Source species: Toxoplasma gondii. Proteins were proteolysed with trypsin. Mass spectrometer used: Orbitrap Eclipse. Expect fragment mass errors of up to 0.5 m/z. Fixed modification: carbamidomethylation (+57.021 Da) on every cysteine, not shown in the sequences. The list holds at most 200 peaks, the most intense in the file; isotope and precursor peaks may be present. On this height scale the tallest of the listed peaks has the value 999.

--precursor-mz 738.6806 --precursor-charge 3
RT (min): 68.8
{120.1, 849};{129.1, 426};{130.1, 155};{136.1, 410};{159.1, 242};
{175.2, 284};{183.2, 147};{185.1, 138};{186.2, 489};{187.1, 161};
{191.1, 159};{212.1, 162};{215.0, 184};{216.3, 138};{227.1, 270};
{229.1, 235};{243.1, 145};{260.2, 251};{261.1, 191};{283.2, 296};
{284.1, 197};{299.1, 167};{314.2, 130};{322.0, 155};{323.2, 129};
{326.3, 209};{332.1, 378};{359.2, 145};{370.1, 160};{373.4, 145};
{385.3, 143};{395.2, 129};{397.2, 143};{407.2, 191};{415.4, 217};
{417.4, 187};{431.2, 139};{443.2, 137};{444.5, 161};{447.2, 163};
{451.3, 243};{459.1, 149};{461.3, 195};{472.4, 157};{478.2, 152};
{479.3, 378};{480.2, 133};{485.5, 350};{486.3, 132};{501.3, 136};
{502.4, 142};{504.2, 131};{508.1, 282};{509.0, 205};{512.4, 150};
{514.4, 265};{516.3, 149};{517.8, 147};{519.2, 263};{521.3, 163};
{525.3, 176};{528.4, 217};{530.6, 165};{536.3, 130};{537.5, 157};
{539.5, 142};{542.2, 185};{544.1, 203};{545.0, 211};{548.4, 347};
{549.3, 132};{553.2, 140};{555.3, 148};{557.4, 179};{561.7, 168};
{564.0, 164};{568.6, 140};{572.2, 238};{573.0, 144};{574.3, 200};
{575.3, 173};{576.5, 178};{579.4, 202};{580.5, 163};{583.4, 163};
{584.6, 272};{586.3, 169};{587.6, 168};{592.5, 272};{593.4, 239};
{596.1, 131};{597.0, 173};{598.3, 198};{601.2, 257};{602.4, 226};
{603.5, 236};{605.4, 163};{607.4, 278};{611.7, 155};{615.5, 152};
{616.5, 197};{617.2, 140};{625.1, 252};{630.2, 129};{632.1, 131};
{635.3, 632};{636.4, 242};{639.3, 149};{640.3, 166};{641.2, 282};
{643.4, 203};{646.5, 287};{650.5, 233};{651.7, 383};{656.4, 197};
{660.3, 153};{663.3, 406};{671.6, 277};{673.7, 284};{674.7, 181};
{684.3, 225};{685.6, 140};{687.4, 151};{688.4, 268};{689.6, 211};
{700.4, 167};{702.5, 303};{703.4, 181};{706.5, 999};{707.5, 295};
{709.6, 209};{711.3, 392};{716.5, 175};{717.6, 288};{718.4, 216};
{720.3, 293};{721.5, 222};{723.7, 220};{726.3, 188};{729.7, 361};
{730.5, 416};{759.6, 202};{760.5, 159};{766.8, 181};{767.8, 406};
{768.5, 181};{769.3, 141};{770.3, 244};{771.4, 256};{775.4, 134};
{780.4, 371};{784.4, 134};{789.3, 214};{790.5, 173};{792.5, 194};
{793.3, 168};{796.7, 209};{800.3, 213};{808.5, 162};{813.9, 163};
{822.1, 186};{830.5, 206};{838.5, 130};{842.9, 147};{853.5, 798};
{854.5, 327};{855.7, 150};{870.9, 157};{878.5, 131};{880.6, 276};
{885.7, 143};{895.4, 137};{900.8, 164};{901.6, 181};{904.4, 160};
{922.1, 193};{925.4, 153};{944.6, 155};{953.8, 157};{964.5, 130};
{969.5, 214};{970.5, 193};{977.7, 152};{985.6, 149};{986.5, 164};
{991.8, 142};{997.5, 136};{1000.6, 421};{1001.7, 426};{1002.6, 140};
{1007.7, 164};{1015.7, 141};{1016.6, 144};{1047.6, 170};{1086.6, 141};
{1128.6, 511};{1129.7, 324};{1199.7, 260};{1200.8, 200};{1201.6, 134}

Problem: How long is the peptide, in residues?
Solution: Length: 23 residues.

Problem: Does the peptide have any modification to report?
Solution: No, nothing to report.

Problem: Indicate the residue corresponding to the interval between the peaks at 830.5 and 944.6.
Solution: They sit 114.1 apart, and that matches asparagine (N) (residue mass 114.0).

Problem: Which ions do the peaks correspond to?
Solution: 461.3 [y4] | 548.4 [y5] | 635.3 [y6] | 706.5 [y7] | 853.5 [y8] | 1000.6 [y9] | 1128.6 [y11] | 1199.7 [y12] | 878.5 [y19++] | 186.2 [b2] | 830.5 [b9] | 944.6 [b10] | 1086.6 [b12] | 129.1 [y1-H2O] | 583.4 [b6-H2O] | 120.1 [imm. F] | 549.3 [y5 isotope] | 636.4 [y6 isotope] | 707.5 [y7 isotope] | 854.5 [y8 isotope] | 1129.7 [y11 isotope] | 1200.8 [y12 isotope]

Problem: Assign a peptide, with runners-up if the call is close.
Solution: ANLCAAGTANAAGAFFASSQEGK
How sure: 99%

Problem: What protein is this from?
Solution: Uncharacterized protein (TGME49_269290, S8GIN8), residues 1642 to 1664.

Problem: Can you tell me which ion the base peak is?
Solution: Identity of m/z 706.5: y7 - the last 7 residues (ASSQEGK), charge 1+.

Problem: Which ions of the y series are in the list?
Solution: y4, y5, y6, y7, y8, y9, y11, y12 and y19.